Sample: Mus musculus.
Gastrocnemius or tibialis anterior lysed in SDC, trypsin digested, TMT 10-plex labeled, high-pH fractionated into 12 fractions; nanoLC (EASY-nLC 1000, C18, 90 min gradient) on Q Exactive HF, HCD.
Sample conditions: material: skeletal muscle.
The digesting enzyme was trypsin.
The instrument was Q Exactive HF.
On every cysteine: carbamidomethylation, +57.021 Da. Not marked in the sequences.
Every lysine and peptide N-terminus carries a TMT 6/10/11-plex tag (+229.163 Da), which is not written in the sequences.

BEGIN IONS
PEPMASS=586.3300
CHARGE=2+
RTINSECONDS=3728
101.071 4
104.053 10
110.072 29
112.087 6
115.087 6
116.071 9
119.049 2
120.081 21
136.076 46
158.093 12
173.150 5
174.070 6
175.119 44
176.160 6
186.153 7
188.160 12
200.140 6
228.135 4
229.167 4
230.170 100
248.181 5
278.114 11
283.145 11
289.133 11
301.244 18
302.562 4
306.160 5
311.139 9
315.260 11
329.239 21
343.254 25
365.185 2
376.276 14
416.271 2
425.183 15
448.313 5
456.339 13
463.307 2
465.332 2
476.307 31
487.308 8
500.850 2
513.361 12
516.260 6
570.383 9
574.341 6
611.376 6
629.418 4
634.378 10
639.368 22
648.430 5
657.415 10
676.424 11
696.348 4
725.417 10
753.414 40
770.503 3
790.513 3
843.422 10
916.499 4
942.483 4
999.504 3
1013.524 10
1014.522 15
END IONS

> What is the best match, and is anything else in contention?
VFYNIMR (prob. 99%)

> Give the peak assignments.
[(230.170, "intact tag"), (136.076, "imm Y"), (175.119, "y1"), (753.414, "b4"), (476.307, "b2"), (639.368, "b3"), (329.239, "b1"), (120.081, "imm F"), (301.244, "a1"), (425.183, "internal FYN"), (158.093, "y1-NH3"), (289.133, "y2-NH3"), (278.114, "internal YN"), (283.145, "internal FY-CO"), (843.422, "y6"), (104.053, "imm M"), (725.417, "a4"), (311.139, "internal FY"), (516.260, "y4-NH3"), (112.087, "imm R-NH3"), (611.376, "a3"), (200.140, "internal NI-CO"), (306.160, "y2"), (448.313, "a2"), (228.135, "internal NI"), (696.348, "y5")]